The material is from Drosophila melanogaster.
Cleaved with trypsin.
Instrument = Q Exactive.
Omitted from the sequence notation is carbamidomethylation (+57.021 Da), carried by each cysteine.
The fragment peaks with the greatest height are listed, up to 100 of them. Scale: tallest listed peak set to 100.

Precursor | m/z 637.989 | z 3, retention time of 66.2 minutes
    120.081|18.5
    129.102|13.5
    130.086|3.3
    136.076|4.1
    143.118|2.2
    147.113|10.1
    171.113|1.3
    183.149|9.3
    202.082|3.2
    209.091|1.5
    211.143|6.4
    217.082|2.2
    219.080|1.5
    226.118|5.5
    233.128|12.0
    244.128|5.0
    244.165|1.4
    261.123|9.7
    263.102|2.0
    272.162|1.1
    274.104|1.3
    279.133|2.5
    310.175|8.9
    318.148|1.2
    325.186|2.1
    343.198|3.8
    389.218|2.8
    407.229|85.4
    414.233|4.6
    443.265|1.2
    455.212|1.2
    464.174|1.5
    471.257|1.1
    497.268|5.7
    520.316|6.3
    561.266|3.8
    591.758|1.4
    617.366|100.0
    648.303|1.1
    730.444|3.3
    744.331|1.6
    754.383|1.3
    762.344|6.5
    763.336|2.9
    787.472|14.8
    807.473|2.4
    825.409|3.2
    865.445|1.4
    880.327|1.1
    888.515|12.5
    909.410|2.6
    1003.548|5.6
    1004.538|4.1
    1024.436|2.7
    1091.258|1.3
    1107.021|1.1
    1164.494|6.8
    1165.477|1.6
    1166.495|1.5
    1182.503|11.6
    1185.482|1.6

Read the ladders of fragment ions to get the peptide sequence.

Precursor: m/z 637.989; charge: 3+; neutral mass: 1910.945 Da.

The y series is read from the C-terminus and starts from water plus a proton (19.018):
y1 147.113: +128.095 = K
y2 310.175: +163.062 = Y
y3 407.229: +97.054 = P
y4 520.316: +113.087 = L/I
y5 617.366: +97.050 = P
y6 730.444: +113.078 = L/I
y7 787.472: +57.028 = G
y8 888.515: +101.043 = T
y9 1003.548: +115.033 = D
Whole peptide (MH+) minus the last y ion: 908.40 = a gap of unknown composition

b ions, from the N-terminus, starting at a proton (1.007):
b2 244.128: +243.121 = possibly D + K, or G + W, or R + S (order not shown)
b3 343.198: +99.070 = V
b4 414.233: +71.035 = A
b5 561.266: +147.033 = M(+15.99)
b6 648.303: +87.037 = S
b7 762.344: +114.041 = N
b8 909.410: +147.066 = F
b9 1024.436: +115.026 = D
b11 1182.503: +158.067 = possibly A + S, or G + T (order not shown)

What the steps support is {243.121}VAM(ox)SNFDTGLPLPYK; they leave the rest open. L = Leu or Ile.

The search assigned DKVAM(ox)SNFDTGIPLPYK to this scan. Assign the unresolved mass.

243.121 = DK (calculated 243.122)
Total: 1910.945 Da calculated, 1910.945 Da from the precursor.

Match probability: 99%
Assignments: 617.37 [y5]; 407.23 [y3]; 120.08 [imm. F]; 787.47 [y7]; 129.10 [y1-18]; 888.52 [y8]; 233.13 [internal PY-28]; 1182.50 [b11]; 147.11 [y1]; 261.12 [internal PY]; 183.15 [internal IP-28]; 310.18 [y2]; 1164.49 [b11-18]; 762.34 [b7]; 211.14 [internal IP]; 520.32 [y4]; 497.27 [b5-64]; 1003.55 [y9]; 226.12 [b2-18]; 244.13 [b2]; 414.23 [b4]; 136.08 [imm. Y]; 343.20 [b3]; 561.27 [b5]; 130.09 [y1-17]; 730.44 [y6]; 202.08 [internal SN]; 389.22 [y3-18]; 1024.44 [b9]; 909.41 [b8]; 217.08 [internal DT]; 143.12 [internal VA-28]; 325.19 [b3-18]; 263.10 [internal FD]; 1165.48 [b11-17]; 744.33 [b7-18]; 464.17 [internal SNFD]; 219.08 [internal AM(ox)]; 591.76 [b11^2]; 171.11 [internal VA]; 274.10 [internal DTG]; 455.21 [b8^2]; 318.15 [internal VAM(ox)]; 648.30 [b6]; 272.16 [internal TGI]; 471.26 [internal PLPY]